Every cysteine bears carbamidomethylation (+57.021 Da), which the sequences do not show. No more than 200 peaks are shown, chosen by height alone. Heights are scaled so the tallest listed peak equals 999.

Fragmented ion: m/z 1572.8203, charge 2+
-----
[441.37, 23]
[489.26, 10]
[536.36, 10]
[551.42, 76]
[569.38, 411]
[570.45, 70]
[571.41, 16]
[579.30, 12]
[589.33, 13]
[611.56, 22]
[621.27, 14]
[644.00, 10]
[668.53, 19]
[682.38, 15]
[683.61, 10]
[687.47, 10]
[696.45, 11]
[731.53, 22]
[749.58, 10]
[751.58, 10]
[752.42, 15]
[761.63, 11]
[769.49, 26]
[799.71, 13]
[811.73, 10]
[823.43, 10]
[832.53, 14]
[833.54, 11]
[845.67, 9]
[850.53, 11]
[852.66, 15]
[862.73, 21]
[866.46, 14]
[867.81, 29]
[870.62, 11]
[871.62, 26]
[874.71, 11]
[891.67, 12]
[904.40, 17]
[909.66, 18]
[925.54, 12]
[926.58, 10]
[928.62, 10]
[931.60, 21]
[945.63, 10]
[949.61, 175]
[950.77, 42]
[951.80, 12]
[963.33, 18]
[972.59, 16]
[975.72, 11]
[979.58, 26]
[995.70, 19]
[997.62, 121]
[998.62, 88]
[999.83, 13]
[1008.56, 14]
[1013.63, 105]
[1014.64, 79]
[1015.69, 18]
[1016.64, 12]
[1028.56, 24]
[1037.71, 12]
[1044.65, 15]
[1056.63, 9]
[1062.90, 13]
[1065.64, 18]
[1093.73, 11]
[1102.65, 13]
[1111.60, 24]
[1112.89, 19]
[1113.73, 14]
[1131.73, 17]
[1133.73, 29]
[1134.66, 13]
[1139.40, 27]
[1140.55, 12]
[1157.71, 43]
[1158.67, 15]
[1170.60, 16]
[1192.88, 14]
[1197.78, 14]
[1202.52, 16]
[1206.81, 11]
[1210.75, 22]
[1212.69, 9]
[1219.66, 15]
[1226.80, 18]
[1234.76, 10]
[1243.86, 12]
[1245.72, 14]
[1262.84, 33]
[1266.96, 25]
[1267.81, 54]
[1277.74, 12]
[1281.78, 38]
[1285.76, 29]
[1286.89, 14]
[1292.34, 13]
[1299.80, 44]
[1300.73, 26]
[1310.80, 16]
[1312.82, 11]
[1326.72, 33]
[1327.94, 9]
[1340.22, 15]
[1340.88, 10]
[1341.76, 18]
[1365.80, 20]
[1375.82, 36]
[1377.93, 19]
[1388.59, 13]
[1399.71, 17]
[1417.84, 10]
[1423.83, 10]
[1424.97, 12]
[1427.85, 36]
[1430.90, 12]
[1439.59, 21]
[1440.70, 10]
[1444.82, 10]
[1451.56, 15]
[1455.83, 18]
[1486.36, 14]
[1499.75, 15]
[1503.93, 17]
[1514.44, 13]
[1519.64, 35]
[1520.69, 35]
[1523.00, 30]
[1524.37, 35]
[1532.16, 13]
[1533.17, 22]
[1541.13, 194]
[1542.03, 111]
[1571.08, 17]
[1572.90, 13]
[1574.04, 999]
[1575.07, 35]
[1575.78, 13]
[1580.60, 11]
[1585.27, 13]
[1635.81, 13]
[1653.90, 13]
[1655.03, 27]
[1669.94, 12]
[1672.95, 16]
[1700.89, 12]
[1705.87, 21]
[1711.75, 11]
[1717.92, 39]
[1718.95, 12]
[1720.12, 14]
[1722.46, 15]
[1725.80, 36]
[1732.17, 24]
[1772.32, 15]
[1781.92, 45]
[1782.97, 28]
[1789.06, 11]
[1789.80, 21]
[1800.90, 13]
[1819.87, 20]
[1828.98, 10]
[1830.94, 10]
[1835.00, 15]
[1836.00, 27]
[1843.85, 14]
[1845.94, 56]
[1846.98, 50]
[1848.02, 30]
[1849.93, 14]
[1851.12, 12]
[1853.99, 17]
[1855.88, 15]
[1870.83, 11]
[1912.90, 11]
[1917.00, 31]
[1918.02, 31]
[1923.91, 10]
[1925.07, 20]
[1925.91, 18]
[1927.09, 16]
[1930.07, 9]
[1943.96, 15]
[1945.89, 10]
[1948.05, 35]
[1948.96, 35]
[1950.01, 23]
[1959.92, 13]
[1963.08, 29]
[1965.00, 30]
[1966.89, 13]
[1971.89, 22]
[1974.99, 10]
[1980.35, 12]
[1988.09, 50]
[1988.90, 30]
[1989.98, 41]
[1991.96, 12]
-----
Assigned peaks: 569.38 = y5+ | 769.49 = y7+ | 1013.63 = y9+ | 1197.78 = y11+ | 1326.72 = y12+ | 1717.92 = y15+ | 1789.06 = y16+ | 1845.94 = y17+ | 1988.09 = y19+ | 870.62 = b8+ | 1028.56 = b10+ | 1157.71 = b11+ | 1299.80 = b13+ | 1427.85 = b15+ | 1705.87 = b17+ | 1948.05 = b19+ | 551.42 = y5-H2O+ | 1700.89 = y15-NH3+ | 1828.98 = y17-NH3+ | 909.66 = b9-H2O+ | 1210.75 = b12-H2O+ | 1281.78 = b13-H2O+ | 1930.07 = b19-H2O+ | 570.45 = y5+ iso1 | 1014.64 = y9+ iso1 | 1158.67 = b11+ iso1 | 1300.73 = b13+ iso1 | 1718.95 = y15+ iso1 | 1846.98 = y17+ iso1 | 1948.96 = b19+ iso1 | 1988.90 = y19+ iso1
Candidates:
#1 AVLTIDEKGTEAAGAMFLEAIPM[Oxidation]SIPPEVK: fairly high, 85%
#2 AVLTIDEKGTEAAGAM[Oxidation]FLEAIPMSIPPEVK: very low, 5%
The site of the modification is ambiguous.
Modified residues: oxidation on M23
Precursor error: +4.0 ppm
Intensity explained: 25%
Bond coverage: 12 of 29
Protein match: Alpha-1-antitrypsin (SERPINA1, P01009)
Position in protein: 360-389
Species: Homo sapiens
Measured neutral mass: 3143.626 Da

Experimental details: The specimen is from Homo sapiens. Peptides were produced with trypsin as the protease. Spectra were acquired by CID fragmentation; the instrument was LTQ Orbitrap Velos. Fragment masses are of low resolution, good to about 0.5 m/z.